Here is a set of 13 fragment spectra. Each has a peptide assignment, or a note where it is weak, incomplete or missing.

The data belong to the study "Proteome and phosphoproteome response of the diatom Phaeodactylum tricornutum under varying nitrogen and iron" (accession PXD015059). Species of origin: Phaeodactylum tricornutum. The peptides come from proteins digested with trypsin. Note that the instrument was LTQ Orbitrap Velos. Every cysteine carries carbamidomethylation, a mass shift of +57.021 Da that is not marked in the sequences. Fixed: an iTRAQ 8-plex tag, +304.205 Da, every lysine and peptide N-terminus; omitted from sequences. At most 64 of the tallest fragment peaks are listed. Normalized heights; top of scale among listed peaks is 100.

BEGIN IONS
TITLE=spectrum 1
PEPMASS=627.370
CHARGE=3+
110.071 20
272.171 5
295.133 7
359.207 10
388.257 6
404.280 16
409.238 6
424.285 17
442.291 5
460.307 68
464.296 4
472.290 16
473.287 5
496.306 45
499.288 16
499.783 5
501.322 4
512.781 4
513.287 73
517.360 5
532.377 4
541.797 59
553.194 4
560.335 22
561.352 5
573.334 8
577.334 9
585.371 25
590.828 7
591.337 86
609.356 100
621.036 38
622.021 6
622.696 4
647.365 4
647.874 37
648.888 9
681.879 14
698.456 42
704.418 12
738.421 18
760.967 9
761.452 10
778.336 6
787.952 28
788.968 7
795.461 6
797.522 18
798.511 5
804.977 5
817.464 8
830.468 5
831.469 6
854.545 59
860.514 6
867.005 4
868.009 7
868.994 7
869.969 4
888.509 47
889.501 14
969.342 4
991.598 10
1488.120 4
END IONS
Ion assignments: 110.071 imm. H, 272.171 y2, 359.207 y3, 404.280 b1, 472.290 y4, 496.306 y9++, 513.287 b8++, 517.360 b2, 541.797 b9++, 560.335 y11++, 585.371 y5, 591.337 b10++, 621.036 p-H2O+++, 647.874 b11++, 681.879 y14++, 698.456 y6, 704.418 b12++, 738.421 y15++, 760.967 b13++, 795.461 b14-H2O++, 797.522 y7, 817.464 b6, 854.545 y8, 860.514 a7, 888.509 b7, 991.598 y9
Potential peptides:
1. VLGGEGAHGVLILSPR with an M+1 precursor: 99%

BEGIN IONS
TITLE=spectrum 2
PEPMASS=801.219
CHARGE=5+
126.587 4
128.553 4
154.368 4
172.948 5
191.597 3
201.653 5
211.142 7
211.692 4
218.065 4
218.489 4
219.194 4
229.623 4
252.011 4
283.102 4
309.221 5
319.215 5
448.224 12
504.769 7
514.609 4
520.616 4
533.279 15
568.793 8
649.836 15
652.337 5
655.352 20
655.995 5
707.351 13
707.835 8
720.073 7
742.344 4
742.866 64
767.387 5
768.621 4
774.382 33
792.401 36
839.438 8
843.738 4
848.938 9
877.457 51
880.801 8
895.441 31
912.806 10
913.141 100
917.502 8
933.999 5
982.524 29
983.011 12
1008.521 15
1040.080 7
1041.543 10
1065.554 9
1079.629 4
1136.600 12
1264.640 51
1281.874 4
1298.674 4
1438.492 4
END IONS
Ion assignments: 649.836 y8++, 655.352 y15+++, 707.351 y9++, 742.866 y10++, 767.387 b4, 792.401 y11++, 848.938 y12++, 877.457 y13++, 880.801 y21+++, 913.141 y22+++, 933.999 y14++, 982.524 y15++, 1298.674 y8
Potential peptides:
1. AFEDELGAQPPLGFFDPLGLVADGDQEKFDR: 90%

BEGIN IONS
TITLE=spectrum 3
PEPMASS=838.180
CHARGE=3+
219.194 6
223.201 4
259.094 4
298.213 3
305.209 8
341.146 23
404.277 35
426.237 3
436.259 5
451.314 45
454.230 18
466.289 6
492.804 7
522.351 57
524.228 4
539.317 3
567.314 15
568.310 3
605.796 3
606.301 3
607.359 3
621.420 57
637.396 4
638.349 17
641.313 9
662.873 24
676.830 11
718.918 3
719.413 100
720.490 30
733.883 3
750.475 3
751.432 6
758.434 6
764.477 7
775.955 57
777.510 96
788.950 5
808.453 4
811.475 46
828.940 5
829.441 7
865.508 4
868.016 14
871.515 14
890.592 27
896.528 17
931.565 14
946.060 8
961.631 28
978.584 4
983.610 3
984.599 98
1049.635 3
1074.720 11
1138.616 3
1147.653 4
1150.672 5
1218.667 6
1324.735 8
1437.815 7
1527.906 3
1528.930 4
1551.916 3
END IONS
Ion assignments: 298.213 int LIA, 305.209 tag ion, 341.146 int PDQ, 404.277 b1, 451.314 y1, 454.230 int LPDQ, 522.351 y2, 567.314 int PDQLI, 621.420 y3, 638.349 int PDQLIA, 720.490 y4, 758.434 b5, 764.477 y12++, 777.510 y5, 871.515 b6, 890.592 y6, 961.631 y7, 984.599 b7, 1074.720 y8, 1324.735 b10, 1437.815 b11
Potential peptides:
1. VPAGELLPDQLIALGVVAK with an M+1 precursor: 99%

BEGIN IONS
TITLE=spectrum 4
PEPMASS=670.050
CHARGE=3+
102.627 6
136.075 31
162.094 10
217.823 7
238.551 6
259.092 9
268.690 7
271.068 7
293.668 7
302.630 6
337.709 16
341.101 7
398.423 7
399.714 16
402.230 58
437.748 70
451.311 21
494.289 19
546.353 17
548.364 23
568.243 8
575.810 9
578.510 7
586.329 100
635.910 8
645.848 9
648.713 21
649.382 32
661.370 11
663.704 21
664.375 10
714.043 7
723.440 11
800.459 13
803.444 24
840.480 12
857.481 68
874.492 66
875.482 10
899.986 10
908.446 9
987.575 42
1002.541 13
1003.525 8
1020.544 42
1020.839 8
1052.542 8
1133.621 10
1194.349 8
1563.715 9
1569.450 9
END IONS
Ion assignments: 136.075 imm. Y, 293.668 y5++, 546.353 b3, 586.329 y5, 663.704 p-H2O+++, 800.459 y7, 857.481 y8, 874.492 b6, 987.575 b7, 1002.541 y9-H2O, 1003.525 y9-NH3, 1020.544 y9, 1133.621 y10
Potential peptides:
1. GALQEALYGTLPSNIR with an M+1 precursor: 90%

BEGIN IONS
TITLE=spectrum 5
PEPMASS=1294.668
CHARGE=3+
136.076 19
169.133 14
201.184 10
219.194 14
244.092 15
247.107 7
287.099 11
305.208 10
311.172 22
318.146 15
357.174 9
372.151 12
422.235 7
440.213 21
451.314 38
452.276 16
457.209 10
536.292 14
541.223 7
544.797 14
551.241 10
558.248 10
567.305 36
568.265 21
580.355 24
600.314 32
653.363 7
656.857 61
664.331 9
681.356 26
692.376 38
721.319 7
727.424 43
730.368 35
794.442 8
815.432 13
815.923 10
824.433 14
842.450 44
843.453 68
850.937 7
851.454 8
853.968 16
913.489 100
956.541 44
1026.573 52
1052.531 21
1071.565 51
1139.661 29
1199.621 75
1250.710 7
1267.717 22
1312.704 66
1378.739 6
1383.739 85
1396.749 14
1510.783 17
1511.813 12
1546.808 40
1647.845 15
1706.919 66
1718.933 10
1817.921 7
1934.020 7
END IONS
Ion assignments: 136.076 imm. Y, 244.092 int DQ, 287.099 int DNG, 311.172 int PVN, 357.174 int LDQ, 372.151 int NEQ, 440.213 int PVNE, 451.314 y1, 452.276 b1, 567.305 b2, 580.355 y2, 681.356 int PVNEQL, 727.424 y3, 730.368 b3, 824.433 y4-H2O, 842.450 y4, 843.453 b4, 853.968 y12++, 913.489 y5, 956.541 b5, 1026.573 y6, 1071.565 b6, 1139.661 y7, 1199.621 b7, 1267.717 y8, 1312.704 b8, 1378.739 y9-H2O, 1383.739 b9, 1396.749 y9, 1510.783 y10, 1546.808 b10, 1647.845 b11, 1706.919 y12
Potential peptides:
1. FDYILDQLAYTAVDNGAPVNEQLIADFEK with an M+1 precursor: 55%
2. FDYILDQLAYTAVDN[Deamidated]GAPVNEQLIADFEK: 45%
Deamidation and a 13C precursor both add about 1 Da.

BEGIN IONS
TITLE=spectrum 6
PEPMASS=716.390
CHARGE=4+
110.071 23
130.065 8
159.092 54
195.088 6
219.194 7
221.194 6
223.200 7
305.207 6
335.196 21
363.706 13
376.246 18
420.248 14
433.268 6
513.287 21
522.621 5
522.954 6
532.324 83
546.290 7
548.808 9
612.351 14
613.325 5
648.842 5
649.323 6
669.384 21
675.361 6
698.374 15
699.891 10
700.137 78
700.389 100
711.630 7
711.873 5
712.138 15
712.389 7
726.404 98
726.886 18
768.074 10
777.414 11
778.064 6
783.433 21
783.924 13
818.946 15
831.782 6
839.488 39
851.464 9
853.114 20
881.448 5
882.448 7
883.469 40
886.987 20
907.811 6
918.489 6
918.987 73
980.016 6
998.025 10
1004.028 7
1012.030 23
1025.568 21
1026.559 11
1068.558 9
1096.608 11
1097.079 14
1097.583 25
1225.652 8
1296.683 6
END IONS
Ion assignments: 110.071 imm. H, 159.092 imm. W, 195.088 int GH, 335.196 y5++, 363.706 y6++, 376.246 b1, 420.248 y7++, 433.268 b2, 513.287 y8++, 532.324 y4, 548.808 y9++, 612.351 b6++, 613.325 y10++, 648.842 y11++, 669.384 y5, 698.374 b8++, 700.137 p-CH4SO++++, 700.389 p-CH4SO++++ isotope, 711.630 p-H2O++++, 711.873 p-NH3++++, 726.404 y6, 726.886 b9++, 777.414 b17+++, 778.064 y18+++, 783.433 b10++, 818.946 b11++, 839.488 y7, 883.469 b12++, 918.987 b13++, 1012.030 b14++, 1025.568 y8, 1068.558 b15++, 1096.608 y9, 1097.079 b16++, 1097.583 b16++ isotope, 1225.652 y10, 1296.683 y11
Potential peptides:
1. AGPM[Oxidation]NKGDGIAEAWLGHPIFR with an M+1 precursor: 90%
2. AGP[Oxidation]MNKGDGIAEAWLGHPIFR with an M+1 precursor: 5%
The fragments leave the site open.

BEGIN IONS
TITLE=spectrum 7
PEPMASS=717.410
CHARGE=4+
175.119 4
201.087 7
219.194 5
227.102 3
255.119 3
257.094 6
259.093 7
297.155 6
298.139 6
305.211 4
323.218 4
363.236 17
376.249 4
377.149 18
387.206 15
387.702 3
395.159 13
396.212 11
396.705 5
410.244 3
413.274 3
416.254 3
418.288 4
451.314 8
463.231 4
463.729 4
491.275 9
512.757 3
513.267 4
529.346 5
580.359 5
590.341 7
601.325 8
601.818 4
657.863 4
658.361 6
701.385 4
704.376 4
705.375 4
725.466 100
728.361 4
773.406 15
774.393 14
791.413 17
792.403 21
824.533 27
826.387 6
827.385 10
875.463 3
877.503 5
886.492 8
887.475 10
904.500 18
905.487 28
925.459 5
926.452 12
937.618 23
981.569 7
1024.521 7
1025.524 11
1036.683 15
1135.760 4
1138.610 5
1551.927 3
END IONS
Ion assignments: 175.119 y1, 201.087 int Q[Deamidated]A, 227.102 int PQ[Deamidated], 298.139 int PQ[Deamidated]A, 305.211 tag ion, 363.236 y6++, 376.249 b1, 416.254 y3, 491.275 b2, 529.346 y4, 590.341 b3, 704.376 b4, 705.375 b4 isotope, 725.466 y6, 773.406 b5-H2O, 774.393 b5-NH3, 791.413 b5, 824.533 y7, 886.492 b6-H2O, 887.475 b6-NH3, 904.500 b6, 937.618 y8, 981.569 y18++, 1036.683 y9, 1135.760 y10, 1551.927 y14
Potential peptides:
1. ADVNSLPQ[Deamidated]ALSEAEVVIVPVLLQR with an M+1 precursor: 70%
2. ADVN[Deamidated]SLPQALSEAEVVIVPVLLQR with an M+1 precursor: 20%

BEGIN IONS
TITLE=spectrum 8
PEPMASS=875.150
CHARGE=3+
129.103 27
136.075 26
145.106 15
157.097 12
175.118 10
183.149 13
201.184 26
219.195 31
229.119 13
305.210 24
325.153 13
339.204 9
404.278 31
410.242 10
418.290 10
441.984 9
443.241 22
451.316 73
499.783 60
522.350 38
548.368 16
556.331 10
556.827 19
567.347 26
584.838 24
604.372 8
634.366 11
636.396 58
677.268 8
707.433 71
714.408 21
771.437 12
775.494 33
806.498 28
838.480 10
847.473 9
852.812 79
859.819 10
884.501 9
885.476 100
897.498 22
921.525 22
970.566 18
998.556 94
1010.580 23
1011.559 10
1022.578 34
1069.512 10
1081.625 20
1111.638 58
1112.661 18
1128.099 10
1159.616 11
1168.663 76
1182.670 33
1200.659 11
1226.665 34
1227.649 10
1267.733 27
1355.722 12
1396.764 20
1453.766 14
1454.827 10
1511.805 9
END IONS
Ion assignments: 129.103 int GV-CO, 136.075 imm. Y, 157.097 int GV, 229.119 int VE, 305.210 tag ion, 404.278 b1, 451.316 y1, 522.350 y2, 567.347 b2, 636.396 y3, 707.433 y4, 714.408 b3, 771.437 b4, 806.498 y5, 885.476 b5, 921.525 y6, 970.566 a6, 998.556 b6, 1022.578 y7, 1111.638 b7, 1168.663 b8, 1226.665 y9, 1267.733 b9, 1355.722 y10, 1396.764 b10, 1511.805 y12
Potential peptides:
1. VYFGNILGVEGFTDVANAK with an M+1 precursor: 99%

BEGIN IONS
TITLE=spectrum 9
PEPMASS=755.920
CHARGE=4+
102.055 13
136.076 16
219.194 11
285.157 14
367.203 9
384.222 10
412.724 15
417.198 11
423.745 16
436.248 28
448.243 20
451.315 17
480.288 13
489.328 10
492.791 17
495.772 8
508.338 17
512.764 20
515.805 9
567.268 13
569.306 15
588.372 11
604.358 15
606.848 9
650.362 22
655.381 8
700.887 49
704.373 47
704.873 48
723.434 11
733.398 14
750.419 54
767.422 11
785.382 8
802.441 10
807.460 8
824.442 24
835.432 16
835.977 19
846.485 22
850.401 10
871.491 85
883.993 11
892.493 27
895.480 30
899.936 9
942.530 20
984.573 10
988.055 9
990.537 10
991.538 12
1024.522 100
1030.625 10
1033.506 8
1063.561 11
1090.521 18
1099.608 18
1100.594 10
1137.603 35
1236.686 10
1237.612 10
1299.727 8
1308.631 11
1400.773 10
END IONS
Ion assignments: 102.055 imm. E, 136.076 imm. Y, 285.157 int NGL, 367.203 y7+++, 384.222 int IVNG, 417.198 int TSID, 436.248 y5++, 451.315 y1, 489.328 b2, 492.791 y6++, 588.372 y2, 604.358 b3, 606.848 y8++, 650.362 y9++, 700.887 y10++, 750.419 y11++, 767.422 b4, 824.442 b5, 871.491 y5, 892.493 y14++, 895.480 b6, 984.573 y6, 1024.522 b7, 1099.608 y7, 1137.603 b8, 1236.686 b9, 1299.727 y9, 1400.773 y10
Potential peptides:
1. AIDYGAEIVNGLVTSIDIPADHK with an M+1 precursor: 98%

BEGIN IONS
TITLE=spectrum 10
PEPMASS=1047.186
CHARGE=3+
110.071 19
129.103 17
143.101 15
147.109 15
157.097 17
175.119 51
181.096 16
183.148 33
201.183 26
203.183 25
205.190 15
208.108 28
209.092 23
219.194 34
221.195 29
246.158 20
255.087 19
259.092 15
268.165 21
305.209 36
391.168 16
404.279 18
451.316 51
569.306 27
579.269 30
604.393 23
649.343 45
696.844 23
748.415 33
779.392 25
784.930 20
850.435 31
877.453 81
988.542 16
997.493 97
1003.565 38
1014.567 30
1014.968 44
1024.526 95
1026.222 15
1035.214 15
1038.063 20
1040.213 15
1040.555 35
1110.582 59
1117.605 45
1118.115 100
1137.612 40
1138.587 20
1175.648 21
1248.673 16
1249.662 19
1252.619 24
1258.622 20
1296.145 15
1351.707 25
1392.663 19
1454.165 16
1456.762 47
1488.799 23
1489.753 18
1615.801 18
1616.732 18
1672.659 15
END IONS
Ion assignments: 175.119 y1, 579.269 y5, 649.343 b4, 748.415 b5, 779.392 y7, 850.435 y8, 877.453 b6, 997.493 y9, 1024.526 b7, 1110.582 y10, 1137.612 b8, 1252.619 b9
Potential peptides:
1. SDAAVQ[Deamidated]FIDSALEDNFIFASLSSTER with an M+1 precursor: 90%

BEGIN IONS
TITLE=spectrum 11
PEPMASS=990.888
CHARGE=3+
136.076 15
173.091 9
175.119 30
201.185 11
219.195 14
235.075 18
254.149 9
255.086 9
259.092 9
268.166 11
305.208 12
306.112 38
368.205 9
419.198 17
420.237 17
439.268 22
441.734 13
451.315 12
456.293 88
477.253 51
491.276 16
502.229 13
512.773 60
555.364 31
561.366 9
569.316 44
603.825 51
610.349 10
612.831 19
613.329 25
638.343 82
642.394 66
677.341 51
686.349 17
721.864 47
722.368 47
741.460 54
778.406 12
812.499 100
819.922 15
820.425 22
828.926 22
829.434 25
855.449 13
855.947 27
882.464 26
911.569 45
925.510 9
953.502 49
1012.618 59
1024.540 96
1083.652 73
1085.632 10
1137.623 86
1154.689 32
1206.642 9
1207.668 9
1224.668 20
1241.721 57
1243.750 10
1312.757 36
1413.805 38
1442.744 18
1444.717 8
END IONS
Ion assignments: 173.091 int TA, 175.119 y1, 235.075 int SM[Oxidation], 268.166 int VPA, 306.112 int SM[Oxidation]A, 419.198 int AISM[Oxidation], 420.237 b1, 439.268 y4-NH3, 456.293 y4, 491.276 b2, 555.364 y5, 610.349 a3, 638.343 b3, 642.394 y6, 741.460 y7, 812.499 y8, 882.464 b5, 911.569 y9, 925.510 a6, 953.502 b6, 1012.618 y10, 1024.540 b7, 1083.652 y11, 1137.623 b8, 1154.689 y12, 1206.642 b9-H2O, 1241.721 y13, 1312.757 y14, 1413.805 y15
Potential peptides:
1. DAFPFAAISM[Oxidation]ALTASAATVAVSVPAIR with an M+2 precursor: 99%

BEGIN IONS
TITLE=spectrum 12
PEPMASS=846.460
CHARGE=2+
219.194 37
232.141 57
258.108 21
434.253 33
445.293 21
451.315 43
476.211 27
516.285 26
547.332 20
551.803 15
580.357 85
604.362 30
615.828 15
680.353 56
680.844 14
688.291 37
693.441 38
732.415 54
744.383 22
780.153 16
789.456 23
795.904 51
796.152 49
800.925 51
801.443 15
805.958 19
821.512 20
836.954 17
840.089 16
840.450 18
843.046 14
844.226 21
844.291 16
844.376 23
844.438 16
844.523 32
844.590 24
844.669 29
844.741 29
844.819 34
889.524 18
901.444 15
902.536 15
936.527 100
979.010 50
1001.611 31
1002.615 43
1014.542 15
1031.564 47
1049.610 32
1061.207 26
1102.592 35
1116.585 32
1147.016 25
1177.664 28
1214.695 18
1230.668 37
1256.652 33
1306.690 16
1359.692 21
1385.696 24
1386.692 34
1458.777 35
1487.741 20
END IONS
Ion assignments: 232.141 y2, 434.253 b1, 476.211 y4, 547.332 b2, 688.291 y6, 789.456 b4, 1001.611 b6, 1002.615 b6 isotope
Potential peptides:
1. ELEIVIPDEDGR with an M+3 precursor: 65%
2. none of these: 35%

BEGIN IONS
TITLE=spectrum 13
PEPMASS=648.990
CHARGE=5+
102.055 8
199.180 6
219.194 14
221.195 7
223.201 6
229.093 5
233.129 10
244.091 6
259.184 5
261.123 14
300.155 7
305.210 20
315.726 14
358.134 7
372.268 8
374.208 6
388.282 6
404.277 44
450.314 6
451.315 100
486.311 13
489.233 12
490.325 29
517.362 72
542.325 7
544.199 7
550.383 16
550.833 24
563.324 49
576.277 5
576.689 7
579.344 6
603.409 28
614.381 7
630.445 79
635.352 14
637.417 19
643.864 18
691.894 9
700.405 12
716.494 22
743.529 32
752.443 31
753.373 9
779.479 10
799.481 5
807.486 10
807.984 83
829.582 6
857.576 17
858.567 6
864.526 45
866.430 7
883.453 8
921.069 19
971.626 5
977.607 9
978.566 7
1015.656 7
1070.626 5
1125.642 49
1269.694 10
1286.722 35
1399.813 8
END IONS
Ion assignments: 102.055 imm. E, 229.093 int NN, 233.129 int PY-CO, 244.091 int NE, 261.123 int PY, 300.155 int GEI, 305.210 tag ion, 358.134 int NNE, 374.208 int PYL, 404.277 b1, 451.315 y1, 489.233 int PYLD, 490.325 int GK, 517.362 b2, 550.383 y2, 563.324 y7++, 576.689 y10+++, 603.409 int IGK, 614.381 y11+++, 630.445 b3, 637.417 y3, 716.494 int LIGK, 743.529 b4, 752.443 y4, 779.479 y8++, 799.481 y9-NH3++, 807.984 y9++, 829.582 a5, 857.576 b5, 864.526 y10++, 921.069 y11++, 971.626 b6, 977.607 y12++, 1070.626 y14++, 1125.642 y7, 1269.694 b9-NH3, 1286.722 b9, 1399.813 b10
Potential peptides:
1. VLLLNNEGEILIGKPYLDSVK with an M+1 precursor: 99%